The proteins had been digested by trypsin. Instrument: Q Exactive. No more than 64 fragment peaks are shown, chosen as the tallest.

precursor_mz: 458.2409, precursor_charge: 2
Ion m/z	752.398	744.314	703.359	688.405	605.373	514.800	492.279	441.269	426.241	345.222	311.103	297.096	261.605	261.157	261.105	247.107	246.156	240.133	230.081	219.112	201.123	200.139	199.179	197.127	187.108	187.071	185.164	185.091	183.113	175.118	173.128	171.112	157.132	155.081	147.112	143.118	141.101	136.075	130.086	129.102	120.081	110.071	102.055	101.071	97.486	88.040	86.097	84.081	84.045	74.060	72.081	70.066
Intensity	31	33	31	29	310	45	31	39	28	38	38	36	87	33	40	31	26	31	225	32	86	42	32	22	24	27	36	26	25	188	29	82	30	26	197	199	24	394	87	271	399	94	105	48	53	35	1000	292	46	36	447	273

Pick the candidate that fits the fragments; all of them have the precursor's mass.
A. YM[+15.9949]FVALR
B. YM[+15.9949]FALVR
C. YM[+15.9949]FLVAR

YM[+15.9949]FLVAR, choice C. Matching b and y ions: 4 for A, 4 for B and 6 for C.

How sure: 98%
Annotated peaks:
72.081  imm(V)
86.097  imm(L/I)
120.081  imm(F)
136.075  imm(Y)
143.118  int(VA-CO)
171.112  int(VA)
175.118  y1
246.156  y2
247.107  b2-CH4SO
261.157  int(FL)
311.103  b2
345.222  y3
426.241  prec-CH4SO 2+
605.373  y5
688.405  y6-CH4SO
752.398  y6